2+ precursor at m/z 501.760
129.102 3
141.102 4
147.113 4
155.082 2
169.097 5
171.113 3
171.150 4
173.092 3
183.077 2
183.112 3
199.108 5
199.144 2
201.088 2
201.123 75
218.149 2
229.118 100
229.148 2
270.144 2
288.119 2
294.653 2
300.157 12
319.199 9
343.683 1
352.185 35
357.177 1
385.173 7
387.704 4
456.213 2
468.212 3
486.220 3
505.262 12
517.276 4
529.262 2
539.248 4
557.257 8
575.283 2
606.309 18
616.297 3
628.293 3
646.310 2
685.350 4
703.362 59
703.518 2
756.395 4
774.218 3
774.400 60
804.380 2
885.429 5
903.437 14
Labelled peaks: y1 at 147.113, y2 at 218.149, y3 at 319.199, y5 at 505.262, y6 at 606.309, y7 at 703.362, y7²⁺ at 352.185, y8 at 774.400, y8²⁺ at 387.704, y9 at 903.437, b2 at 229.118, b3 at 300.157, y1-H2O at 129.102, y6-H2O²⁺ at 294.653, y7-H2O at 685.350, y8-H2O at 756.395, y9-H2O at 885.429, a2 at 201.123, int(AP-CO) at 141.102, int(TA-H2O) at 155.082, int(AP) at 169.097, int(PT-CO) at 171.113, int(TA) at 173.092, int(EA-H2O) at 183.077, int(PT) at 199.108, int(EA) at 201.088, int(APT) at 270.144, int(TGE) at 288.119, int(PTGE) at 385.173, int(PTGET) at 486.220, int(PTGETA) at 557.257
Putative IDs:
1. VEAPTGETAK, confident
Monoisotopic mass: 1001.5029 Da; Matched intensity: 91%; Bonds covered: 8 of 9; Protein: Dehydrogenase/reductase SDR family member 1 (RvY_01448-1, A0A1D1UGC3); Species: Ramazzottius varieornatus; Neutral mass: 1001.505 Da; Residues whose order the peaks leave open: G6-E7

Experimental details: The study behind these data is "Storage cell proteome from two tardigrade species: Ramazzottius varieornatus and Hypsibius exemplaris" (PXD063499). The study covers Ramazzottius varieornatus and Hypsibius exemplaris. The peptides result from digestion with trypsin. Mass spectrometer Orbitrap Exploris 480, fragmentation HCD.